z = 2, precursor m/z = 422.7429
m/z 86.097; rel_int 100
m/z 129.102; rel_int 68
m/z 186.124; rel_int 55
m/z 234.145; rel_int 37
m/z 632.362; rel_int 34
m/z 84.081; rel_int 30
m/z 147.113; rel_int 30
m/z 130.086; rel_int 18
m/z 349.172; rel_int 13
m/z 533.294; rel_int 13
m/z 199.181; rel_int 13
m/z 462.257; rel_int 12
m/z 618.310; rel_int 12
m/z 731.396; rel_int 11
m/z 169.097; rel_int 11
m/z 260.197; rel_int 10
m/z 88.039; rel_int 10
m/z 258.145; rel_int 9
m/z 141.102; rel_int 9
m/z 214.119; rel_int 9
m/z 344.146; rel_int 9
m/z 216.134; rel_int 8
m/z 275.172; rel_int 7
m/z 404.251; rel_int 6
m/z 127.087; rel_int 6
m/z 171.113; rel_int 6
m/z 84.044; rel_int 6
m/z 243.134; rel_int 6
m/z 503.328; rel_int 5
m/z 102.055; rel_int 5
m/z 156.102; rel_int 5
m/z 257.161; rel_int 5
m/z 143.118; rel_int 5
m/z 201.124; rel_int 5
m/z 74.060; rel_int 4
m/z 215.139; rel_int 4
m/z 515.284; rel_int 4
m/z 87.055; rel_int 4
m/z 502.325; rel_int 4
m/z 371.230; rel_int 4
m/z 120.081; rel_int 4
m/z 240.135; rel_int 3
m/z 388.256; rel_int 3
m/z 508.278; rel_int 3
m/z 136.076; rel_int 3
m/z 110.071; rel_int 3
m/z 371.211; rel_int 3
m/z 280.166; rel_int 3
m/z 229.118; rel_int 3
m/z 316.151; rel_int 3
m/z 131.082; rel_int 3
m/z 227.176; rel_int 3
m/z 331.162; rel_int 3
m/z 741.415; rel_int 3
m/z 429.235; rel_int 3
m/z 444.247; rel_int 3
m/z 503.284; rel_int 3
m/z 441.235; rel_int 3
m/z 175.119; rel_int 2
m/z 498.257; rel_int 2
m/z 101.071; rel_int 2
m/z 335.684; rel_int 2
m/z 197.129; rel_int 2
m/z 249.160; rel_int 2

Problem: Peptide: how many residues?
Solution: The peptide has 7 residues.

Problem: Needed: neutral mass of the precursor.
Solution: Computed: 843.471 Da. Method: (m/z − 1.00728) × 2.

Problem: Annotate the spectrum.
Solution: 86.097 = Imm-L/I; 129.102 = y1-H2O; 84.081 = Imm-K-NH3; 147.113 = y1; 130.086 = y1-NH3; 731.396 = y6; 260.197 = y2; 344.146 = int EVN[Deamidated]; 84.044 = Imm-E-H2O; 243.134 = b2; 102.055 = Imm-E; 215.139 = a2; 371.230 = y3-NH3; 388.256 = y3; 503.284 = y4; 101.071 = Imm-Q

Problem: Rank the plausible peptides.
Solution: LEVN[Deamidated]QIK (confidence 0.98)